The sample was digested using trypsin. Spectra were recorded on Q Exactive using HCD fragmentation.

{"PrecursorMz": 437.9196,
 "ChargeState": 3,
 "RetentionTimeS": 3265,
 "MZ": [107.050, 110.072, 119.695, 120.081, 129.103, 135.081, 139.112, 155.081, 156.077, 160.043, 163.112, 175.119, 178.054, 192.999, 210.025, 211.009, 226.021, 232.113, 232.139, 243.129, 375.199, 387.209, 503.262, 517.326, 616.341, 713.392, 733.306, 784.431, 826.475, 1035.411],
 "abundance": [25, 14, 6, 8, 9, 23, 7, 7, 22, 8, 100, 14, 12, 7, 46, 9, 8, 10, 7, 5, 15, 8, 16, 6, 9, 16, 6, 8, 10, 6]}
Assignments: 175.119 is y1 +R, 375.199 is y3 +AE, 503.262 is y4 +Q, 616.341 is y5 +L, 826.475 is y7 +PL, 387.209 is b3 +LLC[Carbamidomethyl], 243.129 is y4-H2O^2
Sequences that fit:
* LLC[Carbamidomethyl]VPLLQAER, 99%
PTMs: carbamidomethylation on C3
Calculated mass: 1310.7380 Da
Precursor mass error: -0.8 ppm
Matched intensity: 17%
Cleavages seen: 6 of 10
Residues whose order the peaks leave open: L1-C3, P5-L6, A9-E10